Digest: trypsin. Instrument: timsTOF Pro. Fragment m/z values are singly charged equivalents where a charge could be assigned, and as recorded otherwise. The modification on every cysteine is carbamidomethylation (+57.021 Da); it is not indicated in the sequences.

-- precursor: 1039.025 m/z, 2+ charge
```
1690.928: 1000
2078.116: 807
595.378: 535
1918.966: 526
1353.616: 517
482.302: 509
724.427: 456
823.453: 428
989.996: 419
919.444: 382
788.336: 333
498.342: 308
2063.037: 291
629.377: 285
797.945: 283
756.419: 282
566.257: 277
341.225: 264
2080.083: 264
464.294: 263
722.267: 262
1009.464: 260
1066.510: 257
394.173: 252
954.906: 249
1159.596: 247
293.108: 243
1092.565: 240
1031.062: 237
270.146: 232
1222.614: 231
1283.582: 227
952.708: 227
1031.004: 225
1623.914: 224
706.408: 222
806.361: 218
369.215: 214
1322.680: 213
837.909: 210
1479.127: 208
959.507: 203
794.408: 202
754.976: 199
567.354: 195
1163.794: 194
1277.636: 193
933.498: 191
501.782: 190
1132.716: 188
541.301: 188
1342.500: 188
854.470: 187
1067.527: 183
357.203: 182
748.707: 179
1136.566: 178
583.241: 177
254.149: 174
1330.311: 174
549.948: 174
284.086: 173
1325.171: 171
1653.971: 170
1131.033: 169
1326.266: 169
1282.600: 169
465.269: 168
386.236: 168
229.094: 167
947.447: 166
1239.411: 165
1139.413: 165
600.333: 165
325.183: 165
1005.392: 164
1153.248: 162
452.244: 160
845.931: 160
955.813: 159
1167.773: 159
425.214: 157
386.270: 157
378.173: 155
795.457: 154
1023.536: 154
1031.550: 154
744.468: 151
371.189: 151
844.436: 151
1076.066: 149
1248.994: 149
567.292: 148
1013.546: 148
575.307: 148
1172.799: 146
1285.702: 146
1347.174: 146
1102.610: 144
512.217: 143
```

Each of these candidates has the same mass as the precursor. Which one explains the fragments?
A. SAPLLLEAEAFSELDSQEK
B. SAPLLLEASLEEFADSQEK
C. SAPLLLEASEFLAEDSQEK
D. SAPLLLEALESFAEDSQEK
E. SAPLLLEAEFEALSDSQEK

C: SAPLLLEASEFLAEDSQEK. Matches (b and y ions) = 8 for A, 8 for B, 11 for C, 9 for D and 8 for E.

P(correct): 99%
Matched peaks:
595.378	b6
1918.966	y17
1353.616	y12
482.302	b5
724.427	b7
919.444	y8
788.336	y7-H2O
464.294	b5-H2O
1066.510	y9
706.408	b7-H2O
806.361	y7
369.215	b4
1282.600	y11
795.457	b8